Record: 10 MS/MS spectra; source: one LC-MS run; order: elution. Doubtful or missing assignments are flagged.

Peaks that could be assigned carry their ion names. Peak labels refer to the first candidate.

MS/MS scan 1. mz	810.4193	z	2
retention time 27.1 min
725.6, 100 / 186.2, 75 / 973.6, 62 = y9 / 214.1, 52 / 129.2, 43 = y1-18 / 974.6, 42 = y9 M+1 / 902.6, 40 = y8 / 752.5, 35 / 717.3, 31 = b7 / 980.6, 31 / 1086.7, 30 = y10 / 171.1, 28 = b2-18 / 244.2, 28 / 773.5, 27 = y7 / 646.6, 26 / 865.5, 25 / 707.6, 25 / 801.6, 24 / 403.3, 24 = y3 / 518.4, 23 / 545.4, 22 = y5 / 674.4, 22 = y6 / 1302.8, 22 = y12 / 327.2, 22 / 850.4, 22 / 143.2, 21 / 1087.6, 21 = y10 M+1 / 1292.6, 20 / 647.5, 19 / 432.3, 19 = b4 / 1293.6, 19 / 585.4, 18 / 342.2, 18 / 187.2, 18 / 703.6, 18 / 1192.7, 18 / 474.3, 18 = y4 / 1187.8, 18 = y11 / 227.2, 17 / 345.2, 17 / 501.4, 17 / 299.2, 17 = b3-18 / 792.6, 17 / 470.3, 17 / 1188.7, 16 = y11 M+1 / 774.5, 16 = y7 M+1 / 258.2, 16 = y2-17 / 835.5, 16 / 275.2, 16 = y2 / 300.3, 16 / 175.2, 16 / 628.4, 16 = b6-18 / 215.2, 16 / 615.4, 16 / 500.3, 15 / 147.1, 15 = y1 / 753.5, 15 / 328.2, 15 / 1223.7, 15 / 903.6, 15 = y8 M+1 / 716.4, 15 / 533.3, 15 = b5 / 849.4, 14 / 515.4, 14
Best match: STQDTLAEVEAAKQK with an M+1 precursor
Match probability: 99%
Also possible: none
Neutral mass: 1618.824 Da (M+1 peak)

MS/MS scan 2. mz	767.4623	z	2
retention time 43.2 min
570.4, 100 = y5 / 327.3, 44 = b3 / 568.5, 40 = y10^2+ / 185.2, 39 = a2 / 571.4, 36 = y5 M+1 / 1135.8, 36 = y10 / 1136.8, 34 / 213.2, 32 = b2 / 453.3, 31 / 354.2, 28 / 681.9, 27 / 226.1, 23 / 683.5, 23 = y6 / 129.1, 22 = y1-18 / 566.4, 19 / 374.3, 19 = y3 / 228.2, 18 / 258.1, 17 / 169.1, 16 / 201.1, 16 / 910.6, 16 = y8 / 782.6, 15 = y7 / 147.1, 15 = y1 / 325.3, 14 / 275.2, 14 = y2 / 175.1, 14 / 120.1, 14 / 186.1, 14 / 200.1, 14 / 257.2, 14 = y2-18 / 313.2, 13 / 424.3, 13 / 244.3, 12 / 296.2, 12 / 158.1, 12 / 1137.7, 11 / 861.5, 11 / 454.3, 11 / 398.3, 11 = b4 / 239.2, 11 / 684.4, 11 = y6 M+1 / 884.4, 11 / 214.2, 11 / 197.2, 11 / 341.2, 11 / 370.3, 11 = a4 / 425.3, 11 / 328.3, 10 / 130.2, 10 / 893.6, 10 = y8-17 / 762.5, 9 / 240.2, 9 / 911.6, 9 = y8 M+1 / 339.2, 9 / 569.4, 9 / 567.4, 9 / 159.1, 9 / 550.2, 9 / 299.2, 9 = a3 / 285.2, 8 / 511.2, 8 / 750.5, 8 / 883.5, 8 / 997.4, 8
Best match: LVNAPQQVIPVVQK with an M+1 precursor
Match probability: 99%
Also possible: none
Taxon: Exaiptasia diaphana
Neutral mass: 1532.910 Da (M+1 peak)

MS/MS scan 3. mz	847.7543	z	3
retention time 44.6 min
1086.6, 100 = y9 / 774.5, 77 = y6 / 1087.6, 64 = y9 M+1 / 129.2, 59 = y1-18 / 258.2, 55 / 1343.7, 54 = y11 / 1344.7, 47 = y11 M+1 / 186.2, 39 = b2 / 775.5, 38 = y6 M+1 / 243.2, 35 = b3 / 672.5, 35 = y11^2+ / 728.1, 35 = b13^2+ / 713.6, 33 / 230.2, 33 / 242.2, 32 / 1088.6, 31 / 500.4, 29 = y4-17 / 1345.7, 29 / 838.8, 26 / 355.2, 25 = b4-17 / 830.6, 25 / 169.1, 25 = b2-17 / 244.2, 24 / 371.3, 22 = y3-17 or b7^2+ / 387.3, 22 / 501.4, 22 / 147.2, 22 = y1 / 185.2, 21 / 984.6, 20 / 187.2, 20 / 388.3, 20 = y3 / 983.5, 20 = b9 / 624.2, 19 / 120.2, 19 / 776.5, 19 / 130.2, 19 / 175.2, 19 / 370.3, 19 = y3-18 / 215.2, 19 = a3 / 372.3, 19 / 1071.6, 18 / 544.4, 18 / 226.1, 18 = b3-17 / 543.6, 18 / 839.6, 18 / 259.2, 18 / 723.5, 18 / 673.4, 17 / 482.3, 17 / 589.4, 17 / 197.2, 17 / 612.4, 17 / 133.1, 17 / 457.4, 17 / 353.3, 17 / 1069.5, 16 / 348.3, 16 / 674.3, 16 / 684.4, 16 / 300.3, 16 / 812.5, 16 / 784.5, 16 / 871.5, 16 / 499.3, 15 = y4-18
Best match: GQGELQQLEITPC[Carbamidomethyl]PSQPC[Carbamidomethyl]ELKK with an M+1 precursor
Match probability: 99%
Also possible: none
Taxon: Exaiptasia diaphana
Neutral mass: 2540.241 Da (M+1 peak)

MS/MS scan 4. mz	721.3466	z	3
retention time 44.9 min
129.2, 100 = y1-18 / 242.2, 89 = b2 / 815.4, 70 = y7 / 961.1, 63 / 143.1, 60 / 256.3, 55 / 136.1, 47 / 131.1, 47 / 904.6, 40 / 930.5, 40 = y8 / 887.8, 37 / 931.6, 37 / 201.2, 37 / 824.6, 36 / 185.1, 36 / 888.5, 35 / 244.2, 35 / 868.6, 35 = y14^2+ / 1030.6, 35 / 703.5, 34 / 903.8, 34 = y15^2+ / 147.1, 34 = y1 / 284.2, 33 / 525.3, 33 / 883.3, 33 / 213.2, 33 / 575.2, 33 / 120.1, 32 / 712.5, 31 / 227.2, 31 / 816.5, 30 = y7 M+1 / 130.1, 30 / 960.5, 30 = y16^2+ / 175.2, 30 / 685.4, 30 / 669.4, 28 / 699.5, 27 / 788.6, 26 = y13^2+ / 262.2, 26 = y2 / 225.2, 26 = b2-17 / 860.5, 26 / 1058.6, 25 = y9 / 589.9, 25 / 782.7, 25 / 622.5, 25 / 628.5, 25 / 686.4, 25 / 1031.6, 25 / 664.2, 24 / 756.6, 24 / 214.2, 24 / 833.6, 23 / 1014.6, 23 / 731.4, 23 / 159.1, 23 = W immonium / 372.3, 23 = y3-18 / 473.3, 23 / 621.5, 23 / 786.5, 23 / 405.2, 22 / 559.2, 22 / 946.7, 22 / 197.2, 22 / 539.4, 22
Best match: LQIAC[Carbamidomethyl]DESWKDPTNLQDK with an M+1 precursor
Match probability: 99%
Also possible: none
Taxon: Exaiptasia diaphana
Neutral mass: 2161.018 Da (M+1 peak)

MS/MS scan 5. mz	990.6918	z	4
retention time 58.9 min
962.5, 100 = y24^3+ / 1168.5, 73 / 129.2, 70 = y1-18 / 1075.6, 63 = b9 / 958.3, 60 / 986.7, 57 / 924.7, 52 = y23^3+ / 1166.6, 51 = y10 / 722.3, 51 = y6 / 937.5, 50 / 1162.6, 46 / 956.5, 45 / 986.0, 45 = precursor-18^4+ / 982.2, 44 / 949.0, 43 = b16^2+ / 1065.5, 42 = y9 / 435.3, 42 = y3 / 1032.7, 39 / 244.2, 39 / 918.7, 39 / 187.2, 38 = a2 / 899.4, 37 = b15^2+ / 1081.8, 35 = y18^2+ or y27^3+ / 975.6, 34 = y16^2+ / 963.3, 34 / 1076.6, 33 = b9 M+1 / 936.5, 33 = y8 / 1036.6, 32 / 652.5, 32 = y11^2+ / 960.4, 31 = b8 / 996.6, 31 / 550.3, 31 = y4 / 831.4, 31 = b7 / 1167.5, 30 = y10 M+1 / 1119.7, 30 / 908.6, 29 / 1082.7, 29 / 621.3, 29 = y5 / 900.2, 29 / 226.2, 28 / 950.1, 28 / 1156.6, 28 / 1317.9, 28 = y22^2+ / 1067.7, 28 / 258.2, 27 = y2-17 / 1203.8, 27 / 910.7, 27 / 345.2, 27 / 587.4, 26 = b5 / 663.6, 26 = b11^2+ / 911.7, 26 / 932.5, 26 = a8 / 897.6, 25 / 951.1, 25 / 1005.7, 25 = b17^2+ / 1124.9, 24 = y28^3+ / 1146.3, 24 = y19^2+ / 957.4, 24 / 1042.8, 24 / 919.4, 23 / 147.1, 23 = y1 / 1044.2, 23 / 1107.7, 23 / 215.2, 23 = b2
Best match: ITDKEEDEDIHTQNEVLEC[Carbamidomethyl]LEDHTETLTADC[Carbamidomethyl]QK with an M+1 precursor
Match probability: 99%
Also possible: none
Taxon: Exaiptasia diaphana
Neutral mass: 3958.738 Da (M+1 peak)

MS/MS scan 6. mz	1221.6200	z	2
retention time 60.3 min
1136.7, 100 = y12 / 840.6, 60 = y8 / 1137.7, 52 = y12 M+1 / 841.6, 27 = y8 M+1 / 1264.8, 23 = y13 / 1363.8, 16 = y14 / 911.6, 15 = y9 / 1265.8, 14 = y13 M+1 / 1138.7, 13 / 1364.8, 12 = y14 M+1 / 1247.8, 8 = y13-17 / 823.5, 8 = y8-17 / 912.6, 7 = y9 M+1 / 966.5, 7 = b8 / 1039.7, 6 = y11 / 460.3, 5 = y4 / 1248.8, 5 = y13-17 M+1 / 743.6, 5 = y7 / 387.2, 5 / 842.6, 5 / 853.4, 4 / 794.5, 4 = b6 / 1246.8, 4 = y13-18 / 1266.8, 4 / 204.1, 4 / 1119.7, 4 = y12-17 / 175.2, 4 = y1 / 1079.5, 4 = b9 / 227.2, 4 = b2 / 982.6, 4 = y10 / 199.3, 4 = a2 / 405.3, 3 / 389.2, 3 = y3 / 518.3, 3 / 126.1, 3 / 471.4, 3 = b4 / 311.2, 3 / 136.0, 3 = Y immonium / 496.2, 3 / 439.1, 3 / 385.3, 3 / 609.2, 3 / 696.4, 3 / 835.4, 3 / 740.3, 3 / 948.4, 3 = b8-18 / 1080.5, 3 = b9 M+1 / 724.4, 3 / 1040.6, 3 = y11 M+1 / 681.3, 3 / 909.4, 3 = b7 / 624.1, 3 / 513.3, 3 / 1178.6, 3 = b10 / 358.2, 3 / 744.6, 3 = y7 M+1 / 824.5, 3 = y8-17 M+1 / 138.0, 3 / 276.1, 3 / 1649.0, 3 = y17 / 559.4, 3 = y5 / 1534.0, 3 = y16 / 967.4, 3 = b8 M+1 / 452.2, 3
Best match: ILEDC[Carbamidomethyl]YN[Deamidated]GIVQPGAAPPSVATLR
Match probability: 99%
Also possible: none
Neutral mass: 2441.225 Da

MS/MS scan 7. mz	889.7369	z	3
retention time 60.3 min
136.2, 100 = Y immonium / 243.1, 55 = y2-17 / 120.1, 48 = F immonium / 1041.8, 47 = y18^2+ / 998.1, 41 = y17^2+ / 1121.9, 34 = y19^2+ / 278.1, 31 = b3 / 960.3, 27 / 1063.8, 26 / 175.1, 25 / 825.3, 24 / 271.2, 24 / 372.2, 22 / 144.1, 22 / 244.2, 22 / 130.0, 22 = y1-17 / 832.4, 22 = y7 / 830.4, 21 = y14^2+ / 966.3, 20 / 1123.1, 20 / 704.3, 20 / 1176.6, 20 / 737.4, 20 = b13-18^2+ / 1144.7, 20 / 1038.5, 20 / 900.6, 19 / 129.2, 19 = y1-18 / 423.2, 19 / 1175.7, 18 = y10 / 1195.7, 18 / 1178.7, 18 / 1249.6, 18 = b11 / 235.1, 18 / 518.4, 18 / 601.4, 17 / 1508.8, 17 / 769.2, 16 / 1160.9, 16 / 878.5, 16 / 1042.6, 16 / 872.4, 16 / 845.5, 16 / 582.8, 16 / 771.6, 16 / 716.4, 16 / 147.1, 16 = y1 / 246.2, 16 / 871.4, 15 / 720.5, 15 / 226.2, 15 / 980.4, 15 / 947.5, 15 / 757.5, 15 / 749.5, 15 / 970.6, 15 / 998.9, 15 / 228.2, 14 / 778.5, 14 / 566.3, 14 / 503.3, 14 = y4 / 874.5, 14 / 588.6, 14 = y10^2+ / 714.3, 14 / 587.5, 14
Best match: GGYFC[Carbamidomethyl]SGYDLEELSQKEAEDQLK with an M+1 precursor
Match probability: 99%
Also possible: none
Taxon: Exaiptasia diaphana
Neutral mass: 2666.189 Da (M+1 peak)

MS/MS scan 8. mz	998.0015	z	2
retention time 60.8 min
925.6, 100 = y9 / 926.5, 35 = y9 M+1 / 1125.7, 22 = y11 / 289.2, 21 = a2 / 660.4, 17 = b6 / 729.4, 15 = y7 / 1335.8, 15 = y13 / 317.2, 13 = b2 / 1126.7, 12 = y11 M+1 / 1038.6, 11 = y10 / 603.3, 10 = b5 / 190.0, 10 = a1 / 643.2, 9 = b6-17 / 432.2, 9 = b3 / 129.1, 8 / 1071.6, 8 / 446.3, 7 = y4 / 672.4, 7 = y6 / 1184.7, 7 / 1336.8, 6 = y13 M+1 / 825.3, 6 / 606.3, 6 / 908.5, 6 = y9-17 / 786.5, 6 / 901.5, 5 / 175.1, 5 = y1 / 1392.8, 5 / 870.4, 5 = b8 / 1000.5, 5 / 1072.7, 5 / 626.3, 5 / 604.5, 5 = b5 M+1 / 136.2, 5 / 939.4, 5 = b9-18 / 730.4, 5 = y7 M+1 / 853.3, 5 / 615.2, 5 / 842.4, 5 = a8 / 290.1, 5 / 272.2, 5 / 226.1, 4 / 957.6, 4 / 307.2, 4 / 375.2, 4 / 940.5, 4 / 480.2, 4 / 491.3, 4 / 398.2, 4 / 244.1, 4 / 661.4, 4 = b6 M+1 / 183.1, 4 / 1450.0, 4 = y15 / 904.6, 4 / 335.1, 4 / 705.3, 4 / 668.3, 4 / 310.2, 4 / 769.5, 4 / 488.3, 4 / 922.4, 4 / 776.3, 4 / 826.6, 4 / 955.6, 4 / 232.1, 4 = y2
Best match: [Carbamidomethyl]-C[Carbamidomethyl]VDNGGPISIPVGPETLGR
Match probability: 70%
Also possible: none
Neutral mass: 1993.988 Da

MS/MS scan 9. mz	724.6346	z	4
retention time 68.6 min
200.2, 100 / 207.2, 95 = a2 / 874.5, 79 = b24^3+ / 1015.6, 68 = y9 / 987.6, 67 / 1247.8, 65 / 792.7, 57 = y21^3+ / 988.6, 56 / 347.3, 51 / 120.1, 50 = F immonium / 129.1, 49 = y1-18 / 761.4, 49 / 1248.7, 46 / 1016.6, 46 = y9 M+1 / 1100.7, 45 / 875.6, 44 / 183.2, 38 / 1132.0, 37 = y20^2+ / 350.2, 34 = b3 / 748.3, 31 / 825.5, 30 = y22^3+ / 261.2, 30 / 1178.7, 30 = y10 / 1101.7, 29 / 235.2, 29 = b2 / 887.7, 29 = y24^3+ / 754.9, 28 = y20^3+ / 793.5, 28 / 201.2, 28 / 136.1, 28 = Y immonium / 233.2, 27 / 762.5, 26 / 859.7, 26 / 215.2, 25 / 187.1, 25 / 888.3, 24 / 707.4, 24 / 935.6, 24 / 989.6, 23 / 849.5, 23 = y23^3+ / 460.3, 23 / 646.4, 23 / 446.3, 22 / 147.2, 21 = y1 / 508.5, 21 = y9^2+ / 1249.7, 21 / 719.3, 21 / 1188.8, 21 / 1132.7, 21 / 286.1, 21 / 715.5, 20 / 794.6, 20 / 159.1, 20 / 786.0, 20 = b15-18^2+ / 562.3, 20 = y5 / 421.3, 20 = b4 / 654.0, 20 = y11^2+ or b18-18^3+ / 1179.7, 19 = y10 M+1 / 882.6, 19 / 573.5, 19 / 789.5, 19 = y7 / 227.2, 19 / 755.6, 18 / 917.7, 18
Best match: SFDAVIGEQIKDTLAKYPENILSSQK with an M+1 precursor
Match probability: 99%
Also possible: none
Taxon: Exaiptasia diaphana
Neutral mass: 2894.509 Da (M+1 peak)

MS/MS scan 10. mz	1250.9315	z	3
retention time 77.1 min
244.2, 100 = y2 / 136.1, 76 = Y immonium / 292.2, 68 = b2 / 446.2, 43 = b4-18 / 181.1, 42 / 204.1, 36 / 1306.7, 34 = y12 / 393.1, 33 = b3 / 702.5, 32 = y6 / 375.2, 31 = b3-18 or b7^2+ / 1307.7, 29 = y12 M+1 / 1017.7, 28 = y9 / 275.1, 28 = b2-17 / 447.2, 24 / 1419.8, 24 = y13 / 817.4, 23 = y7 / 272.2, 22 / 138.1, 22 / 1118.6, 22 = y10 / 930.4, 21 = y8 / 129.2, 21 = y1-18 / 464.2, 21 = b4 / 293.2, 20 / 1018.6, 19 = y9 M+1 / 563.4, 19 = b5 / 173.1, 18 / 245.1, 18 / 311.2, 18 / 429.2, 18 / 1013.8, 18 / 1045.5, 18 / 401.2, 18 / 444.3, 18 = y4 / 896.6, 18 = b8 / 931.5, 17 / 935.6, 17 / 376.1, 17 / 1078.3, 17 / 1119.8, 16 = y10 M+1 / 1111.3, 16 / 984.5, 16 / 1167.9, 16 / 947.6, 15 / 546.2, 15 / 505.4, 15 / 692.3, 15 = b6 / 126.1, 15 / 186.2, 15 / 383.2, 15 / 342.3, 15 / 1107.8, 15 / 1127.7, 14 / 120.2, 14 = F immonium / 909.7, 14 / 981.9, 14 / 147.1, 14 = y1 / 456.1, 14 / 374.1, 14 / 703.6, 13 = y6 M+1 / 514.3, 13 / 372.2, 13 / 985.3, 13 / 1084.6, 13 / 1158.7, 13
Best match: YQTAVEGFSGFLDDSEEKLDVLSTTSIDEETVPK with an M+1 precursor
Match probability: 99%
Also possible: none
Neutral mass: 3749.773 Da (M+1 peak)

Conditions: The sample was sourced from Exaiptasia diaphana. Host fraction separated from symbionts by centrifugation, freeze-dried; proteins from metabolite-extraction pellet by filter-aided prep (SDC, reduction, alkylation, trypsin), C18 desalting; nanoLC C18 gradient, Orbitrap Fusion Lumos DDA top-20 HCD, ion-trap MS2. Experimental condition: material: host tissue fraction (symbionts removed). The digestion used trypsin. Instrument: Orbitrap Fusion Lumos (fragmentation by HCD). Fragment m/z values are accurate only to about 0.5.